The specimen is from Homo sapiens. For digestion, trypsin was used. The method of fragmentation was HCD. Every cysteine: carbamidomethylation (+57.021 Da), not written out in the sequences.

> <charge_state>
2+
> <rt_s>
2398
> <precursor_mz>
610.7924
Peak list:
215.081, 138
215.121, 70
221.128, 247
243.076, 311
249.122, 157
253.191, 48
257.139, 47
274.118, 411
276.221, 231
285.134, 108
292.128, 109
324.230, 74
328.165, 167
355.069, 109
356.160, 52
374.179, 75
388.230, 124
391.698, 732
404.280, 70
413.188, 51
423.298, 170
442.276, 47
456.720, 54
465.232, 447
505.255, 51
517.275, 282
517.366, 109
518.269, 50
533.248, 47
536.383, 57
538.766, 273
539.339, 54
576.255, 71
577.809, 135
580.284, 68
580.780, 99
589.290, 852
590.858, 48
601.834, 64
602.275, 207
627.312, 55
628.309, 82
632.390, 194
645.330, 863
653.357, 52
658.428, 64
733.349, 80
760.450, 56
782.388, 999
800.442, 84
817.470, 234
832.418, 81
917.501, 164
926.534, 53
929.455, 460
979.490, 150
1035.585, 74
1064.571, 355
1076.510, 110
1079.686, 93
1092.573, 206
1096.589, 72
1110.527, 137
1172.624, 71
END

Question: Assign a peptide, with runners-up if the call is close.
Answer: (carb)-TFFHQENVR (confidence 99%)

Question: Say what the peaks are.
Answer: int(FH-CO) (257.139) | b2-H2O (274.118) | int(FH) (285.134) | b2 (292.128) | y3 (388.230) | y6++ (391.698) | y7-NH3++ (456.720) | y7++ (465.232) | y4 (517.275) | y8++ (538.766) | b4 (576.255) | precursor-NH3++ (602.275) | y5-NH3 (628.309) | y5 (645.330) | y6 (782.388) | y7 (929.455)

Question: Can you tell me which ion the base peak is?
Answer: Peak m/z 782.388 -> y6: the last 6 residues (HQENVR), charge 1+.

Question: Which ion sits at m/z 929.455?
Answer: m/z 929.455 is identified as y7, representing the last 7 residues (FHQENVR), charge 1+.

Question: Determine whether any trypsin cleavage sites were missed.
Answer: No missed cleavages.